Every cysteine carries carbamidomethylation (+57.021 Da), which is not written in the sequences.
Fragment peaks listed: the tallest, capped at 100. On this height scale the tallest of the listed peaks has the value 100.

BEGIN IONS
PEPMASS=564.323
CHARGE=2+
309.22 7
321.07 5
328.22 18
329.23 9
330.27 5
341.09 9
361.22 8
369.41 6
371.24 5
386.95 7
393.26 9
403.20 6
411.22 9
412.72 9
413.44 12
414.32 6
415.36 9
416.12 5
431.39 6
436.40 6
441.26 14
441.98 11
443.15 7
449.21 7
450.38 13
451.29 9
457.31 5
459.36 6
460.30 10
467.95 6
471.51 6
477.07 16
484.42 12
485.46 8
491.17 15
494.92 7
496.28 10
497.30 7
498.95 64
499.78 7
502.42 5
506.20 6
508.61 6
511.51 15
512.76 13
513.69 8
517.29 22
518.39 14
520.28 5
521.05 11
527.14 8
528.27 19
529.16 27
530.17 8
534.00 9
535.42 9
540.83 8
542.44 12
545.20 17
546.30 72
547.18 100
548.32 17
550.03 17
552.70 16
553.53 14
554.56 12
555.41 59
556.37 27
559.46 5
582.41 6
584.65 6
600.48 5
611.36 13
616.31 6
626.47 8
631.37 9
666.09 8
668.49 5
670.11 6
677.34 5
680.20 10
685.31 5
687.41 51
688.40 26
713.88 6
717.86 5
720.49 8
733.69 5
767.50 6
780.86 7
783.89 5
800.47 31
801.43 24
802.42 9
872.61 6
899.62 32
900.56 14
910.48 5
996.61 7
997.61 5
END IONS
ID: MPVLGLGVWR
Match probability: 99%
Could also be: -
PTMs: none
Calculated monoisotopic mass: 1126.6321 Da
Intensity explained: 31%
Bond coverage: 7 of 9
Protein match: NADP-dependent oxidoreductase domain-containing protein (KP509_06G069100, A0A8T2UPT4)
Organism: Ceratopteris richardii
Observed mass: 1126.631 Da
Order not shown by the fragments: G5-L6, W9-R10
Ion assignments: 498.95 is y9(2+); 555.41 is prec-H2O(2+); 687.41 is y6; 899.62 is y8; 800.47 is y7; 688.40 is y6 iso1; 517.29 is y4; 328.22 is b3; 441.26 is b4; 900.56 is y8 iso1; 450.38 is y8(2+); 611.36 is b6; 460.30 is y3; 361.22 is y2; 996.61 is y9; 767.50 is b8; 668.49 is b7; 997.61 is y9 iso1

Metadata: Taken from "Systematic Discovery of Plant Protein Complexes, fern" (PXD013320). In terms of species, the sample is from Ceratopteris richardii. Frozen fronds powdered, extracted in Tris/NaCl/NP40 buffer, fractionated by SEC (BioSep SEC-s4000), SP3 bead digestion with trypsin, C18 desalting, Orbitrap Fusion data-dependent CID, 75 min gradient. Recorded for this sample: run type: fraction series; material: frond extract; extract: native extract, size exclusion chromatography. The protease here was trypsin. Measurements were performed with Orbitrap Fusion as the instrument. MS2 resolution: low (0.5 m/z tolerance).